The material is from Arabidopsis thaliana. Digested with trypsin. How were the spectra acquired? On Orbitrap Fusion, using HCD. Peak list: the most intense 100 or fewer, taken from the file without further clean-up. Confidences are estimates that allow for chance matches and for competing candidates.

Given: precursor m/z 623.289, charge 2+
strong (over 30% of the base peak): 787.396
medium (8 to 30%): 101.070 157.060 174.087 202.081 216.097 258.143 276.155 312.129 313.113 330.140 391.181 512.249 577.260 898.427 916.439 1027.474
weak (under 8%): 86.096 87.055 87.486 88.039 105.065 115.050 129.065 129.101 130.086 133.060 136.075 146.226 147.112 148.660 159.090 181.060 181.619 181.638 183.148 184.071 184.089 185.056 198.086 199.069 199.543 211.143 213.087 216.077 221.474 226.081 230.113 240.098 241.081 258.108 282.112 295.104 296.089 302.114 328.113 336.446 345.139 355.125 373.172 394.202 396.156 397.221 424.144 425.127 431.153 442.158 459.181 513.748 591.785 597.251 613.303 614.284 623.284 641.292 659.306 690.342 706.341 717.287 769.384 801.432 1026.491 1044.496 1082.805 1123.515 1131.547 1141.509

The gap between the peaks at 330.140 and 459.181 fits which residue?
Between the peaks lies a gap of 129.041, matching glutamate (E), for which the residue mass is 129.043.

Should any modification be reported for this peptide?
No, there is none to report.

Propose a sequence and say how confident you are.
1. NSQEPLWDEK, 0.99

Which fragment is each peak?
L/I immonium = 86.10, a1 = 87.06, D immonium = 88.04, Q immonium = 101.07, y1-H2O = 129.10, y1-NH3 = 130.09, y1 = 147.11, W immonium = 159.09, a2 = 174.09, PL-CO internal = 183.15, b2-H2O = 184.07, b2-NH3 = 185.06, SQ-H2O internal = 198.09, b2 = 202.08, PL internal = 211.14, SQ internal = 216.10, QE-CO internal = 230.11, QE-H2O internal = 240.10, QE internal = 258.11, y2-H2O = 258.14, y2 = 276.16, WD internal = 302.11, b3-H2O = 312.13, b3-NH3 = 313.11, b3 = 330.14, SQE internal = 345.14, y3-H2O = 373.17, y3 = 391.18, y6++ = 394.20, PLW internal = 397.22, WDE internal = 431.15, b4-NH3 = 442.16, b4 = 459.18, PLWD internal = 512.25, y8-H2O++ = 513.75, y4 = 577.26, prec-H2O++ = 614.28, PLWDE internal = 641.29, y5 = 690.34, y6-H2O = 769.38, y6 = 787.40, y7-H2O = 898.43, y7 = 916.44, y8-H2O = 1026.49, y8-NH3 = 1027.47, y8 = 1044.50